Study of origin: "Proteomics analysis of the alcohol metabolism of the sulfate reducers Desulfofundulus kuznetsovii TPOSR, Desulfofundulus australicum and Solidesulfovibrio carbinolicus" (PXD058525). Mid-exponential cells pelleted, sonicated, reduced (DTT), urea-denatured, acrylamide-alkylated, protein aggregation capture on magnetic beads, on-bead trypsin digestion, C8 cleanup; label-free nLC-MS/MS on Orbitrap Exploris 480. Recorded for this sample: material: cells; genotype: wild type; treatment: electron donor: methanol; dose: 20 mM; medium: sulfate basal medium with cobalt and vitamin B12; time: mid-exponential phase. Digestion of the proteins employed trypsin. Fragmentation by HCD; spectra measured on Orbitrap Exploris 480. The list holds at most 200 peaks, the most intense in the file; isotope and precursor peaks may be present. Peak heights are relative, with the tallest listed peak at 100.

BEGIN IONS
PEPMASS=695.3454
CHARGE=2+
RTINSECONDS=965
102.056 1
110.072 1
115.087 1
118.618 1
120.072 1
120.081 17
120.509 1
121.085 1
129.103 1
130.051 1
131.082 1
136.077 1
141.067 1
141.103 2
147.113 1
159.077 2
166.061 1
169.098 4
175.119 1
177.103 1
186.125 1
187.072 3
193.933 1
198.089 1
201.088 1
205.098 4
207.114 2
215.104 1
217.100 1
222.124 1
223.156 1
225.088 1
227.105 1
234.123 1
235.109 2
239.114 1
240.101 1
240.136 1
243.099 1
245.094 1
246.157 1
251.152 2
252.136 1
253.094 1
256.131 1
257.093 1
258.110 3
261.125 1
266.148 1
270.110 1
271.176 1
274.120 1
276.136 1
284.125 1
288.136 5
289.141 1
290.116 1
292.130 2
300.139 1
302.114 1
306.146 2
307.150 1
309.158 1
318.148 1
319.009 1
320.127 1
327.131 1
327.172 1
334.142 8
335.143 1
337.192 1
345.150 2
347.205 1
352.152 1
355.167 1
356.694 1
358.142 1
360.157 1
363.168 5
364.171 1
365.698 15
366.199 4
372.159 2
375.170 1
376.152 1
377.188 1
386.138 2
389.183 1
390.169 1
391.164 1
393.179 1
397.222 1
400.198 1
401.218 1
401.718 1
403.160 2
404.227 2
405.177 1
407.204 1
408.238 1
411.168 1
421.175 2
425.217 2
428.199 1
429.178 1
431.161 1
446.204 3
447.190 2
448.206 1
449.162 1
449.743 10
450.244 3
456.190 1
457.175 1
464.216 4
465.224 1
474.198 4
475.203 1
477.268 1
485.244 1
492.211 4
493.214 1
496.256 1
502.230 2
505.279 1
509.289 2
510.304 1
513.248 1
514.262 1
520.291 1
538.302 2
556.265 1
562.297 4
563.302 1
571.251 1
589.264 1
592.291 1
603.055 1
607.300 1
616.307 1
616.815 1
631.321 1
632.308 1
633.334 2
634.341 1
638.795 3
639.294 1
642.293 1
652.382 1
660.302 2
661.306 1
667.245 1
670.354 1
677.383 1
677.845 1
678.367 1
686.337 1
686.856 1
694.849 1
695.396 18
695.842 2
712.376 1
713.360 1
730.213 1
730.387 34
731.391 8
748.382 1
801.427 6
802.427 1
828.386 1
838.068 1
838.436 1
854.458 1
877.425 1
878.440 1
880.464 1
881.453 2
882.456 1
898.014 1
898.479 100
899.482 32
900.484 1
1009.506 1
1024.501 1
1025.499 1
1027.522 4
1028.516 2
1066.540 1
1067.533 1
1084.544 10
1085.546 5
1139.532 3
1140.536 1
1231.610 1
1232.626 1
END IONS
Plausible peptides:
1. ASFGEPAPAGTGTAR - 99%
PTMs: none
Calculated monoisotopic mass: 1388.6684 Da
Explained intensity: 76%
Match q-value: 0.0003
Precursor neutral mass: 1388.676 Da
Termini: one end was not made by the enzyme
What each peak is:
175.119 → y1
246.157 → y2
347.205 → y3
404.227 → y4
505.279 → y5
562.297 → y6
633.334 → y7
730.387 → y8
365.698 → y8^2
801.427 → y9
401.218 → y9^2
898.479 → y10
449.743 → y10^2
1027.522 → y11
514.262 → y11^2
1084.544 → y12
1231.610 → y13
616.307 → y13^2
159.077 → b2
306.146 → b3
363.168 → b4
492.211 → b5
589.264 → b6
660.302 → b7
828.386 → b9
712.376 → y8-H2O
713.360 → y8-NH3
356.694 → y8-H2O^2
880.464 → y10-H2O
881.453 → y10-NH3
1009.506 → y11-H2O
1066.540 → y12-H2O
607.300 → y13-H2O^2
141.067 → b2-H2O
288.136 → b3-H2O
474.198 → b5-H2O
571.251 → b6-H2O
642.293 → b7-H2O
131.082 → a2
464.216 → a5
632.308 → a7
686.337 → prec-H2O^2
141.103 → int(PA-CO)
169.098 → int(PA)
177.103 → int(FG-CO)
187.072 → int(GE)
205.098 → int(FG)
207.114 → int(SF-CO)
217.100 → int(SF-H2O)
227.105 → int(EP)
235.109 → int(SF)
240.136 → int(APA)
274.120 → int(SFG-H2O)
284.125 → int(GEP)
292.130 → int(SFG)
334.142 → int(FGE)
421.175 → int(SFGE)
102.056 → imm(E)
120.081 → imm(F)
121.085 → imm(F) isotope
289.141 → b3-H2O isotope
307.150 → b3 isotope
335.143 → int(FGE) isotope
364.171 → b4 isotope
366.199 → y8^2 isotope
401.718 → y9^2 isotope
450.244 → y10^2 isotope
475.203 → b5-H2O isotope
493.214 → b5 isotope
563.302 → y6 isotope
634.341 → y7 isotope
661.306 → b7 isotope
731.391 → y8 isotope
802.427 → y9 isotope
882.456 → y10-NH3 isotope
899.482 → y10 isotope
900.484 → y10 2nd isotope
1028.516 → y11 isotope
1085.546 → y12 isotope